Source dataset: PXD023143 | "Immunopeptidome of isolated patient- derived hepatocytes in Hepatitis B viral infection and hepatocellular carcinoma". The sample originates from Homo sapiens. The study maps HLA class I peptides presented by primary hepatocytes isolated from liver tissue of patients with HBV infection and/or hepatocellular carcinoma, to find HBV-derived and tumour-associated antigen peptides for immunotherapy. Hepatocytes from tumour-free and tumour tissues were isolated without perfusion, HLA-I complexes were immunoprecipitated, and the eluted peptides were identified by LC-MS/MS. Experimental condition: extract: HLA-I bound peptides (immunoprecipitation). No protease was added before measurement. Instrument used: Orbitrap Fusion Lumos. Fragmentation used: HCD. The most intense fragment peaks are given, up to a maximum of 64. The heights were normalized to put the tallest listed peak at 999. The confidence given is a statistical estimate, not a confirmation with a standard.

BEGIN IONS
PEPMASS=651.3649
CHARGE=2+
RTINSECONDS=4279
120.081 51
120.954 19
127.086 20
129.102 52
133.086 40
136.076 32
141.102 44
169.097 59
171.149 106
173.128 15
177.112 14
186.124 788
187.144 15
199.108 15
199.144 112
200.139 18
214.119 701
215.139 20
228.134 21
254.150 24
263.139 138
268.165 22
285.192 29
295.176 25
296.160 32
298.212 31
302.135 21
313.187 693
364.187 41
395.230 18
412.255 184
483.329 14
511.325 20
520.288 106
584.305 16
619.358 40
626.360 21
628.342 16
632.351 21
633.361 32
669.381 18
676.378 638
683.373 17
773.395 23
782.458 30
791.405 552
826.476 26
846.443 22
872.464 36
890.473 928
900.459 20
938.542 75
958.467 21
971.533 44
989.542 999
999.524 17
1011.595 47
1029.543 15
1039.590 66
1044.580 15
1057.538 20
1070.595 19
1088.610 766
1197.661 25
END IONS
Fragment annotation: y2 +PF at 263.139, y3 +T at 364.187, y4 +R at 520.288, y5 +V at 619.358, y6 +G at 676.378, y7 +D at 791.405, y8 +V at 890.473, y9 +V at 989.542, y10 +V at 1088.610, b2 +NV at 214.119, b3 +V at 313.187, b4 +V at 412.255, b5 +V at 511.325, b7 +DG at 683.373, b9 +VR at 938.542, b10 +T at 1039.590, y7-H2O at 773.395, y8-H2O at 872.464, y9-H2O at 971.533, y10-H2O at 1070.595, b3-H2O at 295.176, b3-NH3 at 296.160, b4-NH3 at 395.230, a2 at 186.124, a3 at 285.192, a5 at 483.329, a10 at 1011.595, internal VV-CO at 171.149, internal TP at 199.108, internal VV at 199.144, internal VVV at 298.212, imm(F) at 120.081
Possible sequences:
  NVVVVDGVRTPF (confidence 0.99)
Calculated monoisotopic mass: 1300.7139 Da
Precursor error: +1.0 ppm
Intensity explained: 91%
Cleavages seen: 9 of 11
From protein: Trifunctional enzyme subunit beta, mitochondrial (HADHB, P55084)
Neutral mass: 1300.715 Da
Order taken from the database: N1-V2, P11-F12